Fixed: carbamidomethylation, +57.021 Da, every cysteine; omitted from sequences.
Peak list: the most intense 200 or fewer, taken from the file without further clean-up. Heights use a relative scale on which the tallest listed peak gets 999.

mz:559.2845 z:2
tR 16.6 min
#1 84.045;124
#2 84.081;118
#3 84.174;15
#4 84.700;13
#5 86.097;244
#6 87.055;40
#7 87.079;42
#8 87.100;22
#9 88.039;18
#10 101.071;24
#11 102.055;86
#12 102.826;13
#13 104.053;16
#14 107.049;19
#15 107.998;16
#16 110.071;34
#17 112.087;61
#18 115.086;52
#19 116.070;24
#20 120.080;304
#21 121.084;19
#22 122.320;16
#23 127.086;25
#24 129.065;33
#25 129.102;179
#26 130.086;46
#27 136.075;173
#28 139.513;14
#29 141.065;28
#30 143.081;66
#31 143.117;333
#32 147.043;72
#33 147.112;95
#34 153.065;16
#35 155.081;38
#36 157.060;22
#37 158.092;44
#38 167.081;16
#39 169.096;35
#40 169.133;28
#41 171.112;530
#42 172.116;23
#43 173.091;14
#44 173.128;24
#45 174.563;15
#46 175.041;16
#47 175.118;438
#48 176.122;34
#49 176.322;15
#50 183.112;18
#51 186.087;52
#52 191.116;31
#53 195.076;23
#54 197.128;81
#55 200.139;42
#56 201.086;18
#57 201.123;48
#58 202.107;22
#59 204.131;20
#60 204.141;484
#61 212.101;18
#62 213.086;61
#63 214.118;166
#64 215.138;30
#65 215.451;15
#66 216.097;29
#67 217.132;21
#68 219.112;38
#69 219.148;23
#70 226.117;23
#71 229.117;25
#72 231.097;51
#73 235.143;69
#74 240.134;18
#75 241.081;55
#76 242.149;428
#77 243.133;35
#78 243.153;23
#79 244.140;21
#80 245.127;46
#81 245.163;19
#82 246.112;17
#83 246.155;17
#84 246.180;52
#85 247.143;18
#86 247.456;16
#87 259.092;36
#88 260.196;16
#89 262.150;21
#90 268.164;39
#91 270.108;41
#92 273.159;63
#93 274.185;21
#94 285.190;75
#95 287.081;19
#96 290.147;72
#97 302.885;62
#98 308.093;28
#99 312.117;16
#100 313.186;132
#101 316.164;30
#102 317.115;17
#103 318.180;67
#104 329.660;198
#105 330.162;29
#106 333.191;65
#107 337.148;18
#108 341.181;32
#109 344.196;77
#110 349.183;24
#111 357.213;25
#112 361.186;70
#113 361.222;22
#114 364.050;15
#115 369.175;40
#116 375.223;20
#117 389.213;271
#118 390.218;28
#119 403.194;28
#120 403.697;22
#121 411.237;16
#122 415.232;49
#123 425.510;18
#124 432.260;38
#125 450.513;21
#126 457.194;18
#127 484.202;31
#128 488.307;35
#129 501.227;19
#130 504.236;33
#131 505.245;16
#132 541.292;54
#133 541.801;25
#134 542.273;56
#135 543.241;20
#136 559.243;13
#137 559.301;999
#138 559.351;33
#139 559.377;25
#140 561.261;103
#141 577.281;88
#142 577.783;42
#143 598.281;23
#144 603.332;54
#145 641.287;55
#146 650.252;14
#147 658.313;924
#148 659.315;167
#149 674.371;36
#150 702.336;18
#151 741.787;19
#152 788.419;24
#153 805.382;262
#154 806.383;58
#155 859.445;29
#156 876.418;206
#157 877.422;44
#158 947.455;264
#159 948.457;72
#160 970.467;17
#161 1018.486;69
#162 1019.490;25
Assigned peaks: 175.118 is y1+ +R; 290.147 is y2+ +D; 389.213 is y3+ +V; 504.236 is y4+ +D; 561.261 is y5+ +G; 658.313 is y6+ +P; 329.660 is y6++; 805.382 is y7+ +F; 403.194 is y7++; 876.418 is y8+ +A; 947.455 is y9+ +A; 1018.486 is y10+ +A; 171.112 is b2+ +VA; 242.149 is b3+ +A; 313.186 is b4+ +A; 158.092 is y1-NH3+; 641.287 is y6-NH3+; 143.117 is a2+; 285.190 is a4+; 115.086 is internal AA-CO; 127.086 is internal PG-CO; 143.081 is internal AA; 155.081 is internal PG; 191.116 is internal AF-CO; 214.118 is internal AAA; 217.132 is internal FP-CO; 219.112 is internal AF; 245.127 is internal FP; 270.108 is internal PGD; 316.164 is internal AFP; 361.186 is internal AAAF; 369.175 is internal PGDV; 484.202 is internal PGDVD; 88.039 is imm. D; 112.087 is imm. R-NH3; 120.080 is imm. F; 121.084 is imm. F 13C; 172.116 is b2+ 13C; 176.122 is y1+ 13C; 243.153 is b3+ 13C; 330.162 is y6++ 13C; 390.218 is y3+ 13C; 403.697 is y7++ 13C; 659.315 is y6+ 13C; 806.383 is y7+ 13C; 877.422 is y8+ 13C; 948.457 is y9+ 13C; 1019.490 is y10+ 13C
Best candidate: VAAAFPGDVDR
Estimated probability: 99%
Mods: none
Elemental formula: C49H76N14O16
Calculated monoisotopic mass: 1116.5564 Da
Error: -1.7 ppm
Backbone bonds with an ion: 10 of 10
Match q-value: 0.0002
Residues whose order the peaks leave open: none

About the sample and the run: The sample material stems from Mus musculus. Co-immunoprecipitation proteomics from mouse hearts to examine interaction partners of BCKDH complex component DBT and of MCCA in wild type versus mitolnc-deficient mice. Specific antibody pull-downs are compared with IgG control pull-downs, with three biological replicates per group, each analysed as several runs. Sample details: genotype: wild type; treatment: anti-DBT antibody pull-down. The protease here was trypsin. Mass spectrometer Q Exactive, fragmentation HCD.